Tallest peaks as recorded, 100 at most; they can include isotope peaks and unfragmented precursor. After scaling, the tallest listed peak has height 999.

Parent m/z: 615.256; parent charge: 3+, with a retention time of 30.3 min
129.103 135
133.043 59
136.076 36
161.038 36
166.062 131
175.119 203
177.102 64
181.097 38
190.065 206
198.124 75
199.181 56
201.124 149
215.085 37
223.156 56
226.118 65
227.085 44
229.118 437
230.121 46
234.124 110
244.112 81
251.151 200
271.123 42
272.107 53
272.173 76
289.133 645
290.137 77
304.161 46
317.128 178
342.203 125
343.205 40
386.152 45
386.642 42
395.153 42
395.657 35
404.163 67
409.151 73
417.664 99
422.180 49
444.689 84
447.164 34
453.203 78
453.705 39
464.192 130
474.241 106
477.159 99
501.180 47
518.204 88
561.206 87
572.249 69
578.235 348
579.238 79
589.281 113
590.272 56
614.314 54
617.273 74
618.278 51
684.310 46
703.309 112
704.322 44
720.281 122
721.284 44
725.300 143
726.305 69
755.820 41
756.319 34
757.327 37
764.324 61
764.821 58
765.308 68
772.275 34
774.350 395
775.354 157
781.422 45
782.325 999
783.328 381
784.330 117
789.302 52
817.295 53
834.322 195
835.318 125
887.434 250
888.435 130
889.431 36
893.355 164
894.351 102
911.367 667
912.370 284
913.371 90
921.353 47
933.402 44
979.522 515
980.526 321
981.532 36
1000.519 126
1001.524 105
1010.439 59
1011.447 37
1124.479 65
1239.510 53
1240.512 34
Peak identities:
| m/z | ion |
|---|---|
| 175.119 | y1 +R |
| 304.161 | y2 +E |
| 464.192 | y3 +C(cam) |
| 578.235 | y4 +N |
| 725.300 | y5 +F |
| 782.325 | y6 +G |
| 911.367 | y7 +E |
| 1010.439 | y8 +V |
| 1124.479 | y9 +N |
| 1239.510 | y10 +D |
| 684.310 | y11(2+) +K |
| 764.324 | y12(2+) +C(cam) |
| 317.128 | b2 +(cam)-C(cam)V |
| 477.159 | b3 +C(cam) |
| 720.281 | b5 +KD |
| 834.322 | b6 +N |
| 417.664 | b6(2+) |
| 933.402 | b7 +V |
| 447.164 | y3-17 |
| 561.206 | y4-17 |
| 893.355 | y7-18 |
| 817.295 | b6-17 |
| 409.151 | b6-17(2+) |
| 190.065 | a1 |
| 289.133 | a2 |
| 201.124 | int VE-28 |
| 229.118 | int VE |
| 404.163 | int C(cam)KD |
| 518.204 | int C(cam)KDN |
| 133.043 | imm(C(cam)) |
| 230.121 | int VE 13C |
| 290.137 | a2 13C |
| 579.238 | y4 13C |
| 721.284 | b5 13C |
| 726.305 | y5 13C |
| 764.821 | y12(2+) 13C |
| 783.328 | y6 13C |
| 784.330 | y6 13C2 |
| 835.318 | b6 13C |
| 894.351 | y7-18 13C |
| 912.370 | y7 13C |
| 913.371 | y7 13C2 |
| 1011.447 | y8 13C |
| 1240.512 | y10 13C |
Top candidate: (cam)-C(cam)VC(cam)KDNVEGFNC(cam)ER [70%]
Precursor neutral mass: 1842.746 Da

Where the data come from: The sample was taken from Sus scrofa domesticus. Conditions of this sample: material: decellularized heart extracellular matrix hydrogel. For digestion, trypsin was used. The instrument in this experiment was Q Exactive HF; ions were fragmented by HCD.